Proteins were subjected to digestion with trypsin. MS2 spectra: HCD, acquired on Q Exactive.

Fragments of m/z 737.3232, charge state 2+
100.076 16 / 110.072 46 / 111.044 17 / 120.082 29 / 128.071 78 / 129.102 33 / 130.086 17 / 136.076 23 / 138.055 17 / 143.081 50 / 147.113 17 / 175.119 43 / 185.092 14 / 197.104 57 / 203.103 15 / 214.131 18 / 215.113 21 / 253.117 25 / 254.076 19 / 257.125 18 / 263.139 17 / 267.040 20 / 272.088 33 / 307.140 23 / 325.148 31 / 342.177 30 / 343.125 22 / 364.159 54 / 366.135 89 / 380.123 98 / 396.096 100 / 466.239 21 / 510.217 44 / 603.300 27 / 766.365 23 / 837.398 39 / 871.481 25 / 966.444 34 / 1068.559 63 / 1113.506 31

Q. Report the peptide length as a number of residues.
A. It has 13 residues.

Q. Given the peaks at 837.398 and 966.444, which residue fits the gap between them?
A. The interval measures 129.046 and matches glutamate (E), residue mass 129.043.

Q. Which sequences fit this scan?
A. DSSAFEAYHAGYR
Conf.: 99%
Lower-ranked matches: none found

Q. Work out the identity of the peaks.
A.
immonium H	110.072
y1	175.119
y7	837.398
y8	966.444
b3-H2O	272.088
y9	1113.506
immonium F	120.082
y5	603.300
immonium Y	136.076
y6	766.365
b4-H2O	343.125
y4	466.239

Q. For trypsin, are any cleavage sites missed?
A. No missed cleavages.

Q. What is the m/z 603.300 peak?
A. Peak at m/z 603.300, assigned y5: the last 5 residues (HAGYR), charge 1+.

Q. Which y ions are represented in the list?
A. y1, y4, y5, y6, y7, y8 and y9.

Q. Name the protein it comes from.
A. Ribosomal RNA-processing protein 8 (CG7137, Q7K2B0), residues 177 to 189.